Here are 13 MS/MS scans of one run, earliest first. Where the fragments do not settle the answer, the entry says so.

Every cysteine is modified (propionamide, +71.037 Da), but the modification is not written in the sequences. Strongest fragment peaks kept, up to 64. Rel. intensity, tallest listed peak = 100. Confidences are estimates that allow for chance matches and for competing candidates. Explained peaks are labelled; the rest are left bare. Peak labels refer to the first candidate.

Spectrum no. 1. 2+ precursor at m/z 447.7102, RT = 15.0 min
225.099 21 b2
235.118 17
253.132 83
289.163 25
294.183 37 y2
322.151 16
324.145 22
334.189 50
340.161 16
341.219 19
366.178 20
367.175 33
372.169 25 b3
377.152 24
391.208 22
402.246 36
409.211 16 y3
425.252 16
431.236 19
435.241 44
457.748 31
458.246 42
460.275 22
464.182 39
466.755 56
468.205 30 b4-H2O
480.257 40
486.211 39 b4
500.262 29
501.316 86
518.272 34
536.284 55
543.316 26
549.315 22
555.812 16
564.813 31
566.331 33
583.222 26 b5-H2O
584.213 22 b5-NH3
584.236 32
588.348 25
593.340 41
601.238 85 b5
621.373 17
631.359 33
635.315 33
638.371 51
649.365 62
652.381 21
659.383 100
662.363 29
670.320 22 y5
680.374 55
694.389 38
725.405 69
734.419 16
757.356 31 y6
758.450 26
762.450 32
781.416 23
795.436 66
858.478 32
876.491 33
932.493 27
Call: HSFNDFK
Match probability: 95%
Runners-up: none found
Backbone bonds with an ion: 5 of 6; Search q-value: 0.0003; Neutral mass: 893.406 Da; Order not shown by the fragments: F6-K7

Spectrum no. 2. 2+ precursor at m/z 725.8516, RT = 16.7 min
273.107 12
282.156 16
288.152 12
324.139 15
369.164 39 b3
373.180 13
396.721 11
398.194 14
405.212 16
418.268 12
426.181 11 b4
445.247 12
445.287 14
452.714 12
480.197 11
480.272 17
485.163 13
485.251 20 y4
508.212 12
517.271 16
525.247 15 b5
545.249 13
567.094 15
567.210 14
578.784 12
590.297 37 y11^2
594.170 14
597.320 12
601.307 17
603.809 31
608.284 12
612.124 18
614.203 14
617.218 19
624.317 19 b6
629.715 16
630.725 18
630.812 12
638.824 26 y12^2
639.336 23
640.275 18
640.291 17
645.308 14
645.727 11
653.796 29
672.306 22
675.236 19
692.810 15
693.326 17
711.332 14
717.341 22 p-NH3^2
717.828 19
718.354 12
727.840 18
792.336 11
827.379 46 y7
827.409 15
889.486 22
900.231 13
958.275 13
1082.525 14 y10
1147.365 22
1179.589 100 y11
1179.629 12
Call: CPPGVVPACHNSK
Match probability: 99%
Runners-up: none found
Backbone bonds with an ion: 7 of 12; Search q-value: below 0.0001; Neutral mass: 1449.689 Da; Order not shown by the fragments: P7-C9, H10-K13

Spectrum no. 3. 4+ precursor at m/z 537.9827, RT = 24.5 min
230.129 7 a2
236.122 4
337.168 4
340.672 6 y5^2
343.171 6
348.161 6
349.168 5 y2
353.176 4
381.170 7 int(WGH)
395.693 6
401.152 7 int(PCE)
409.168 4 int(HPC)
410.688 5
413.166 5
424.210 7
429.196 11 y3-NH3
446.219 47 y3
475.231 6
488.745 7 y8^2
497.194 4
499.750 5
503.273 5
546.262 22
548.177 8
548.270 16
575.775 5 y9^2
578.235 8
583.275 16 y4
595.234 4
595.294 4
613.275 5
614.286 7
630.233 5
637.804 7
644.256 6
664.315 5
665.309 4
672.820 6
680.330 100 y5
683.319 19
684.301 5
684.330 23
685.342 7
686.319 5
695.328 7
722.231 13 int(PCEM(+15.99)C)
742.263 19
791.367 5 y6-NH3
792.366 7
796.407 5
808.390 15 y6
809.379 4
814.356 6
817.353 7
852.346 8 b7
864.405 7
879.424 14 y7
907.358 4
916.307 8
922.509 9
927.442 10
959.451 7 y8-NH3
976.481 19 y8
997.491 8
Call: AWGHPCEM(+15.99)CPAQPHPCR
Match probability: 99%
Runners-up: none found
Backbone bonds with an ion: 9 of 16; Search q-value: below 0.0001; Neutral mass: 2147.902 Da; Order not shown by the fragments: A1-E7, C16-R17
Likely also present: HQAFEAELHANADR [z=3] - y5 546.262, b5 613.275, y6 683.319, y7 796.407

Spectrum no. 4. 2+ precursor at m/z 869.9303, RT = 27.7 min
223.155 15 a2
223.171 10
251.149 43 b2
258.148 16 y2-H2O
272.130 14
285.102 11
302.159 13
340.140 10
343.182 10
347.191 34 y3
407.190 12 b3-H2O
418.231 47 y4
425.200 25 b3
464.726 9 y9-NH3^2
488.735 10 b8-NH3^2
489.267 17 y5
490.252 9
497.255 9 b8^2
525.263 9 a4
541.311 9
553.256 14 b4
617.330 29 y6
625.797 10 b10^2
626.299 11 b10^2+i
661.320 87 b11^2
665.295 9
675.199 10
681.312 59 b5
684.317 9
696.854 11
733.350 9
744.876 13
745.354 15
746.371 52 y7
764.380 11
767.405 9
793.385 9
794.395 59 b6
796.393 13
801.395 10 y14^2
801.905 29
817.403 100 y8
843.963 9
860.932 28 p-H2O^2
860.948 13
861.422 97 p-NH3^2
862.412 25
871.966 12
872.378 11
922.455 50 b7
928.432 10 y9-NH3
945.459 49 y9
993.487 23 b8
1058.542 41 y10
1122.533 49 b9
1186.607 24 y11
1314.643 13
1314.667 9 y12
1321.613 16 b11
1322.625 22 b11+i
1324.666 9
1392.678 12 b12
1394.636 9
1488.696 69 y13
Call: HLCQQLQAEQAAAEK
Match probability: 99%
Runners-up: none found
Backbone bonds with an ion: 12 of 14; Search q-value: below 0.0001; Neutral mass: 1737.846 Da; Order not shown by the fragments: A13-K15

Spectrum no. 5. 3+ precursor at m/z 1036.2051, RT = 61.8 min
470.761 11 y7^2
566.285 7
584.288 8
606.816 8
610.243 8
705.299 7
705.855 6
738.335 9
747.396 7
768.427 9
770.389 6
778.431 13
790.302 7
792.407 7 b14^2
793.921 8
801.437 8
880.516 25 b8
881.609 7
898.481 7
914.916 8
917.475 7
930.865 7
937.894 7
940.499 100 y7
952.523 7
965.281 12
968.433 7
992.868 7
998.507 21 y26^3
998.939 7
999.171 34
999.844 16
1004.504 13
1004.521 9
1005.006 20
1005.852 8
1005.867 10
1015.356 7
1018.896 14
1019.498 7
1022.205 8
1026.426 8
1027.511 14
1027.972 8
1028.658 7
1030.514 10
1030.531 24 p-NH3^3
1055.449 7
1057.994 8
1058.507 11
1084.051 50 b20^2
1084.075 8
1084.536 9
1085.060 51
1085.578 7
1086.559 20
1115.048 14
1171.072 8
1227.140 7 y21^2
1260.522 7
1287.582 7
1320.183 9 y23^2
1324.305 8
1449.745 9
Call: IPEQSVLLLHACAHNPTGVDPRPEQWK
Match probability: 60%
Runners-up: none found
Neutral mass: 3105.593 Da

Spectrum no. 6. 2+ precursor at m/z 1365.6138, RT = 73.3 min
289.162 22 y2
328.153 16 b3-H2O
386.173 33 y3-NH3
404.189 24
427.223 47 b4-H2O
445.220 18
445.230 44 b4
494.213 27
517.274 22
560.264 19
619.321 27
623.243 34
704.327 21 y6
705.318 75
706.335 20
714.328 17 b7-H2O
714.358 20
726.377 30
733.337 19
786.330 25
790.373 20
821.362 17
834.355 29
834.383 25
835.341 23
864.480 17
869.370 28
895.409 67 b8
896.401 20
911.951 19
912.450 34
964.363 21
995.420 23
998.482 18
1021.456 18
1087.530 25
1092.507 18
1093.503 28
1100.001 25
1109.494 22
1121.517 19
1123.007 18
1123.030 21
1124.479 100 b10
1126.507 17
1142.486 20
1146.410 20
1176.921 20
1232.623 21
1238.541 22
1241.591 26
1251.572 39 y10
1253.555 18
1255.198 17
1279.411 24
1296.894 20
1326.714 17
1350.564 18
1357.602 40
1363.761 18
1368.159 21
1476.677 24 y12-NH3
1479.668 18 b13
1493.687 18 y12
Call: (+42.01)-TTTVATDYDNIEIQQQYSDVNNR
Match probability: 90%
Runners-up: none found
Backbone bonds with an ion: 7 of 22; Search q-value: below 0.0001; Neutral mass: 2729.213 Da; Order not shown by the fragments: T1-V4, A5-Y8, D9-N10, E12-I13, Q14-Y17, S18-N21, N22-R23

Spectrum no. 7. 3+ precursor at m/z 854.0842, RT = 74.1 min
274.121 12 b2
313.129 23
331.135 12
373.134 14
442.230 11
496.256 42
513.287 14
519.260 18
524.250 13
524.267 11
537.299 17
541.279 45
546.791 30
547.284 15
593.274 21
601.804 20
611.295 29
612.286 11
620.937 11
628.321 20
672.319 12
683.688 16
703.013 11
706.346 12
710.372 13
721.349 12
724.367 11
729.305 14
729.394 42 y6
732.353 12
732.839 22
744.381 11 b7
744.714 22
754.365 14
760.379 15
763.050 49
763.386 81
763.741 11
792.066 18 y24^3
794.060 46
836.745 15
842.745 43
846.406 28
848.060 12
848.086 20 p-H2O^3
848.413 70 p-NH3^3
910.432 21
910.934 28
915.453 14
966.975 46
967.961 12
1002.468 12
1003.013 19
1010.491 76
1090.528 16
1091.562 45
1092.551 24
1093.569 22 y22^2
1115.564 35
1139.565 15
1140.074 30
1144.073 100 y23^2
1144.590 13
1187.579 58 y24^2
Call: WSTRAAAGMRPASSATAASSQLEPR
Match probability: 60%
Runners-up: none found
Neutral mass: 2559.231 Da

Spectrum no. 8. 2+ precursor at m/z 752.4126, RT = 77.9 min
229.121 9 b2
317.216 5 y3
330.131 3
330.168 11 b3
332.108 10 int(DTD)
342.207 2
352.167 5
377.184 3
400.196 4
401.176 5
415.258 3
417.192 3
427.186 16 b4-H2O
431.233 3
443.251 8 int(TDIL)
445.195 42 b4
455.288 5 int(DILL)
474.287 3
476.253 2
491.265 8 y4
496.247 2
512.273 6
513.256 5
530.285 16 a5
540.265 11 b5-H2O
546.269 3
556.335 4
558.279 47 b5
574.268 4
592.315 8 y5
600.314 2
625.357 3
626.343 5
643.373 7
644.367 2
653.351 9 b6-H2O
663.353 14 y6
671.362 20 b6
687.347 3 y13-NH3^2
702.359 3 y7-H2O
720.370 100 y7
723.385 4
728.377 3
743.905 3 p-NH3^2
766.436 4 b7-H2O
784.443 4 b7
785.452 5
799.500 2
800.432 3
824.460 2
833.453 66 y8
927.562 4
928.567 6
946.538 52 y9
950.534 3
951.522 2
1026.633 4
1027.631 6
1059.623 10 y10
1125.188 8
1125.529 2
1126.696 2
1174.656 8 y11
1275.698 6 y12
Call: LDTDILLGATCGLK
Match probability: 99%
Runners-up: none found
Backbone bonds with an ion: 10 of 13; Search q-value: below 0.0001; Neutral mass: 1502.811 Da; Order not shown by the fragments: L1-D2, G12-K14
Likely also present: VNYVVQEAIVVIR [z=2] - b3 377.184, b4 476.253, y7 799.500, y8 927.562, y9 1026.633

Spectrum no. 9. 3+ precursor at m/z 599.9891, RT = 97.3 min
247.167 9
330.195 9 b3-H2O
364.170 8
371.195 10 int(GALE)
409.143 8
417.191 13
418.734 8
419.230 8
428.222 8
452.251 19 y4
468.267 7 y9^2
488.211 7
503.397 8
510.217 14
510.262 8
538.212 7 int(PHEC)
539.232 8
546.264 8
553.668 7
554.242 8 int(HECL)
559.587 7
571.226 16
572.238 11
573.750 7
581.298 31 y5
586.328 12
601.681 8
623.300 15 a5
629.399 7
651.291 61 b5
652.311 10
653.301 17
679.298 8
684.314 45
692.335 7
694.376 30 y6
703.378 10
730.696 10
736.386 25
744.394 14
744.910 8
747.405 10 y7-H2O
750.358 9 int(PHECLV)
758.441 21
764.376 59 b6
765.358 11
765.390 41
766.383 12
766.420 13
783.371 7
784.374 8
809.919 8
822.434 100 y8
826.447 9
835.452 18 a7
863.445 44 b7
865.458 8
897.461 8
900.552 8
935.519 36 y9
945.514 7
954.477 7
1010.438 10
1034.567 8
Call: IPHECLVIGALESAFK
Match probability: 90%
Runners-up: none found
Backbone bonds with an ion: 7 of 15; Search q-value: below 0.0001; Neutral mass: 1796.945 Da; Order not shown by the fragments: I1-C5, G9-A10, S13-K16

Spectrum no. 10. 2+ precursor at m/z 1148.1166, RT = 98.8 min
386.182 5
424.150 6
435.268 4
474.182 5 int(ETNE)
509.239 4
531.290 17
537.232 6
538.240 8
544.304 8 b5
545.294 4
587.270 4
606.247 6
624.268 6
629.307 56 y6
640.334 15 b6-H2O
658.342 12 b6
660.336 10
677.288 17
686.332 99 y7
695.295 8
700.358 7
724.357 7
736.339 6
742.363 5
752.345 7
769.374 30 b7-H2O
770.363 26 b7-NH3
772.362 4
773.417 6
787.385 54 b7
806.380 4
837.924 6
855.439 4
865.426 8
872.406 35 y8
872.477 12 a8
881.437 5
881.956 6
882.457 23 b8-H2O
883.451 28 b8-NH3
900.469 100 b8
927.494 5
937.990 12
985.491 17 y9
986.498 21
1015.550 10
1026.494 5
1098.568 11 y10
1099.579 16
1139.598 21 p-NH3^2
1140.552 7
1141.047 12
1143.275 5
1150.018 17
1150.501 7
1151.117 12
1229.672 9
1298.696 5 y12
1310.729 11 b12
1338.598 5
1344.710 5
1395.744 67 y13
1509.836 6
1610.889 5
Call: SLLETNEIPSLILWGPPGCGK
Match probability: 99%
Runners-up: none found
Backbone bonds with an ion: 10 of 20; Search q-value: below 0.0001; Neutral mass: 2294.219 Da; Order not shown by the fragments: S1-T5, S10-L11, P16-K21

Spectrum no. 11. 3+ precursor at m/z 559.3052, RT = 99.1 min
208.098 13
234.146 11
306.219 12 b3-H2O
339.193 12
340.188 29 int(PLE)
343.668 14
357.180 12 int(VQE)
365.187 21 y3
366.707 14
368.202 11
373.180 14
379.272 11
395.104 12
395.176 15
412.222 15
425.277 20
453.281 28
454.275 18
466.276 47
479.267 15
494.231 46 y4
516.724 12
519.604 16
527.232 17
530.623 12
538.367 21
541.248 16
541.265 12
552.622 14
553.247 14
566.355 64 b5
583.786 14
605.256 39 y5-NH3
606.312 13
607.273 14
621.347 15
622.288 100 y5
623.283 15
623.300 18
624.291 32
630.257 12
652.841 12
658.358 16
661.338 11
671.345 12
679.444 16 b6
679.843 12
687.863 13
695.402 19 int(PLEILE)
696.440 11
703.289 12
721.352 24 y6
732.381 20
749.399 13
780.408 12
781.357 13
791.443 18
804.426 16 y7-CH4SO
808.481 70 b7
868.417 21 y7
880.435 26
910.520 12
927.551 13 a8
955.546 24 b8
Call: LPLEILEFVQEAM(+15.99)K
Match probability: 99%
Runners-up: none found
Backbone bonds with an ion: 7 of 13; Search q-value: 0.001; Neutral mass: 1674.894 Da; Order not shown by the fragments: L1-I5, A12-K14

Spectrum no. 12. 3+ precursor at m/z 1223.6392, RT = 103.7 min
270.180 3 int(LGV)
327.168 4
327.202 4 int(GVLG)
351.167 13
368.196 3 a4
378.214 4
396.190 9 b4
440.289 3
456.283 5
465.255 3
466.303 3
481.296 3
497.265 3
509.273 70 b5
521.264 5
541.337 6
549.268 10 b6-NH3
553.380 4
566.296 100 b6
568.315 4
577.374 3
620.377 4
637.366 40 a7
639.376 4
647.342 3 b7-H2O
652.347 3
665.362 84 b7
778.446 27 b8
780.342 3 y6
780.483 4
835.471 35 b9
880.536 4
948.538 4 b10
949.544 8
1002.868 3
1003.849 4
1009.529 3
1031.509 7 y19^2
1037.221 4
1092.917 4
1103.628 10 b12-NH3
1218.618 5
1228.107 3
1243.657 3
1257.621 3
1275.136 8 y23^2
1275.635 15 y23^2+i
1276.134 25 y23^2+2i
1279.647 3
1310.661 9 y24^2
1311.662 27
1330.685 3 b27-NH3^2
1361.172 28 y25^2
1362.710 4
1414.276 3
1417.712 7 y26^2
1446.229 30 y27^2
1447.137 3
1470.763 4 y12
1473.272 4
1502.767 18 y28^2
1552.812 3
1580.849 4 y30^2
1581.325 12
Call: (-17.03)-QLGNLGVLGITAPVQYGGSGLGYLEHVLVM(+15.99)EEISR
Match probability: 90%
Runners-up: none found
Backbone bonds with an ion: 12 of 34; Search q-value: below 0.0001; Neutral mass: 3667.896 Da; Order not shown by the fragments: Q1-N4, P13-Y16, G17-Y23, L24-V29, M30-R35

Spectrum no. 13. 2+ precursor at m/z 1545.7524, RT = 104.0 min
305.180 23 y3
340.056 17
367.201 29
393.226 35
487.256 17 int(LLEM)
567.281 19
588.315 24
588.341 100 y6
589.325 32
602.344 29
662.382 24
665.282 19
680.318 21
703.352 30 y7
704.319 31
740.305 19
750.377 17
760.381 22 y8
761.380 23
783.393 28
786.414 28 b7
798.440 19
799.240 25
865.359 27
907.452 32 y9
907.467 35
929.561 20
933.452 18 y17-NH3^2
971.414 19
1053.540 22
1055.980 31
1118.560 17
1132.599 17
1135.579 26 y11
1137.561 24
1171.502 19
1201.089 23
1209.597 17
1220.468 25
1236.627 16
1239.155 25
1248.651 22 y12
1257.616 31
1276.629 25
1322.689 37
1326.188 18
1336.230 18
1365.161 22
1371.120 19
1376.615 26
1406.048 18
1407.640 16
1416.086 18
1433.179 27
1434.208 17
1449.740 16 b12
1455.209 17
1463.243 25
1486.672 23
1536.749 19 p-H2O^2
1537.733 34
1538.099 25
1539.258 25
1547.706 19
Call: ILLEMGEFFQIQDDYLDLFGDPSVTGK
Match probability: 90%
Runners-up: none found
Backbone bonds with an ion: 9 of 26; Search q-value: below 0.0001; Neutral mass: 3089.490 Da; Order not shown by the fragments: I1-E7, F8-Q12, D13-Y15, D17-L18, P22-V24, T25-K27

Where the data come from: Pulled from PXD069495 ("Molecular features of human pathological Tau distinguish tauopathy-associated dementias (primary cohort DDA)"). Sample from Homo sapiens. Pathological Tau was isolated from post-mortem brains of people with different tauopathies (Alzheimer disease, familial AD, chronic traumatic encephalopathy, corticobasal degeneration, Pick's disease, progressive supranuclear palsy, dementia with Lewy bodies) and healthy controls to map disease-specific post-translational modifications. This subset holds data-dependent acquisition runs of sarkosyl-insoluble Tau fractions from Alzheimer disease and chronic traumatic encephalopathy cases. Sample details: material: cerebral cortex; clinical group: chronic traumatic encephalopathy; extract: sarkosyl-insoluble fraction. Digestion was done with trypsin. The instrument used was timsTOF Pro.